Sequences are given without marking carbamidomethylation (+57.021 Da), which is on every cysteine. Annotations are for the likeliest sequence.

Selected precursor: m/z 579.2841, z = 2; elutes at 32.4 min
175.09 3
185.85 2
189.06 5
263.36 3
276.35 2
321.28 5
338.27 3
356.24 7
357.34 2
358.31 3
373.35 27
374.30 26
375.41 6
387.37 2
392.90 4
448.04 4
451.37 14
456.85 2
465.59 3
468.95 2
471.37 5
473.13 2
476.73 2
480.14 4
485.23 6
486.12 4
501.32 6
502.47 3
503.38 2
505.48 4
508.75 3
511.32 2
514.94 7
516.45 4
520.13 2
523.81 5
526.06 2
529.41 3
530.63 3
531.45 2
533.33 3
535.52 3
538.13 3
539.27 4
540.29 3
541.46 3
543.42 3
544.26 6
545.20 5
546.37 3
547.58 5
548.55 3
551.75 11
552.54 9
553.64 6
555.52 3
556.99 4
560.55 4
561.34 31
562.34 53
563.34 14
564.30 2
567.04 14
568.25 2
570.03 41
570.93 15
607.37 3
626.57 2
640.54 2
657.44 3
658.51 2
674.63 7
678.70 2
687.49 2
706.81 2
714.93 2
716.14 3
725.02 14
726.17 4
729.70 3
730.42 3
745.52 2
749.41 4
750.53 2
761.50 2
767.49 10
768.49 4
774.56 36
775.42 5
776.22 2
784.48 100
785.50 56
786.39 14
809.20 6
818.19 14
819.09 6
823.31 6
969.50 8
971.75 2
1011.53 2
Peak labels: {"276.35": "y2", "373.35": "y3", "501.32": "y4", "784.48": "y6", "969.50": "y8", "374.30": "b4", "471.37": "b5", "657.44": "b6", "1011.53": "b9", "767.49": "b7-H2O or y6-NH3", "570.03": "precursor-H2O 2+", "375.41": "b4 isotope"}
Likeliest peptide: STGQPWQPEK
Probability correct: 99%
Theoretical neutral mass: 1156.5513 Da; Error: +2.0 ppm; Species: Mus musculus; Precursor neutral mass: 1156.554 Da

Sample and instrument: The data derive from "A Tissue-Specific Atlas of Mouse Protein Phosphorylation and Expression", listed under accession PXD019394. This one is from Mus musculus. Sample conditions: run type: fraction series; material: brain; extract: whole proteome, in-gel tryptic digest; fraction: 1. Digest: trypsin. Run on LTQ Orbitrap, fragmented with CID. Fragment tolerance: 0.5 m/z.